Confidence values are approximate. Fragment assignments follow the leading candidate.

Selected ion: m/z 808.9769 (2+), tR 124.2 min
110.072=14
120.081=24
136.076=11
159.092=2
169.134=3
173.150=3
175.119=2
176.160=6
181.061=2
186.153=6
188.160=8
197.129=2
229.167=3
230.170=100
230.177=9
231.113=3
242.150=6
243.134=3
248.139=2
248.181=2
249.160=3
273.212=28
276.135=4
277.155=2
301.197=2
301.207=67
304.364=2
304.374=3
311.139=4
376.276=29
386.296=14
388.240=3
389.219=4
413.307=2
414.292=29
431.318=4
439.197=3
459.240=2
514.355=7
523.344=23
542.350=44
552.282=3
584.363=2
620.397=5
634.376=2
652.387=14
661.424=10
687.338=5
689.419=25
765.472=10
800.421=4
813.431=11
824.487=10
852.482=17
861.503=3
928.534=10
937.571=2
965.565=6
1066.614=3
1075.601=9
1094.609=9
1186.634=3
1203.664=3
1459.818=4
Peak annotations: 376.276 is y1 | 523.344 is y2 | 652.387 is y3 | 765.472 is y4 | 928.534 is y5 | 1075.601 is y6 | 1203.664 is y7 | 301.207 is b1 | 414.292 is b2 | 542.350 is b3 | 689.419 is b4 | 852.482 is b5 | 965.565 is b6 | 1094.609 is b7 | 634.376 is y3-H2O | 1186.634 is y7-NH3 | 273.212 is a1 | 386.296 is a2 | 514.355 is a3 | 661.424 is a4 | 824.487 is a5 | 937.571 is a6 | 1066.614 is a7 | 242.150 is int. IQ | 243.134 is int. LE | 248.139 is int. QF-CO | 249.160 is int. YL-CO | 276.135 is int. QF | 277.155 is int. YL | 311.139 is int. FY | 389.219 is int. IQF | 439.197 is int. QFY | 552.282 is int. IQFY | 120.081 is imm. F | 136.076 is imm. Y | 230.170 is whole tag
Suggested sequence: [+229.1629]-AIQFYLEFK[+229.1629], 0.99
Elemental formula: C74[13C]8H123N13[15N]2O18 | Calculated mass: 1615.9380 Da | Intensity explained: 82% | Cleavages seen: 8 of 8 | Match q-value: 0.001 | Observed mass: 1615.939 Da

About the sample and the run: The specimen is from Homo sapiens. Digest: trypsin. Instrument: Q Exactive HF, HCD.